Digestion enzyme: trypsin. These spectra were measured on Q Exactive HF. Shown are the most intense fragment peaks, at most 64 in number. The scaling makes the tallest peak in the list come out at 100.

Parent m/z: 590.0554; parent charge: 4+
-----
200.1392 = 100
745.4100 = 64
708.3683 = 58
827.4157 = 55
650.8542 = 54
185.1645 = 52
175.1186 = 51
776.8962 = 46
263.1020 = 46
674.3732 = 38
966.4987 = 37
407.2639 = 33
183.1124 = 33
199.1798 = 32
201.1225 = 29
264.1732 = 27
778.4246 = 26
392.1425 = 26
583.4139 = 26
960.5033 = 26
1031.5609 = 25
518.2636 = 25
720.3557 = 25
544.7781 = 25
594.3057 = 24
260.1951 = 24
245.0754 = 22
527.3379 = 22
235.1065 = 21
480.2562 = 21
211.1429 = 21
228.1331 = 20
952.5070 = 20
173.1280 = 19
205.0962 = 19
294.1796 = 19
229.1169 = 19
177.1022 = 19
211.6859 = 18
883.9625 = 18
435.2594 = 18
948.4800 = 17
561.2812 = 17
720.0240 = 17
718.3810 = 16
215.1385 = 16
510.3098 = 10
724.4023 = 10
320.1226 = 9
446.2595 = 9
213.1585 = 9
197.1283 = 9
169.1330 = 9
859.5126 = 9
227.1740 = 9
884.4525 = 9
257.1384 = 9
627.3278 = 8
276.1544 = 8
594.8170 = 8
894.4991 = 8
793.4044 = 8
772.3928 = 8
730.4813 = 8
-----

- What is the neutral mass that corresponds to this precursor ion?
  By the relation M = (m/z − 1.00728) × 4, M is 2356.192 Da.

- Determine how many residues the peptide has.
  The peptide is 20 residues long.

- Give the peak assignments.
  175.1186  y1 +R
527.3379  y4 +PVR
264.1732  y4^2+
480.2562  y8^2+
544.7781  y9^2+ +E
594.3057  y10^2+ +V
650.8542  y11^2+ +L
708.3683  y12^2+ +D
776.8962  y13^2+ +H
518.2636  y13^3+
827.4157  y14^2+ +T
883.9625  y15^2+ +L
948.4800  y16^2+ +E
720.0240  y18^3+ +FD
200.1392  b2 +AK
510.3098  y4-NH3
183.1124  b2-NH3
392.1425  int(FDE)
720.3557  y18^3+ M+1

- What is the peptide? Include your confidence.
    AKFDELTHDLVEMTAEPVRR | 0.99

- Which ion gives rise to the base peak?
  For m/z 200.1392, the assignment is b2: the first 2 residues (AK), charge 1+.

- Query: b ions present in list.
  b2.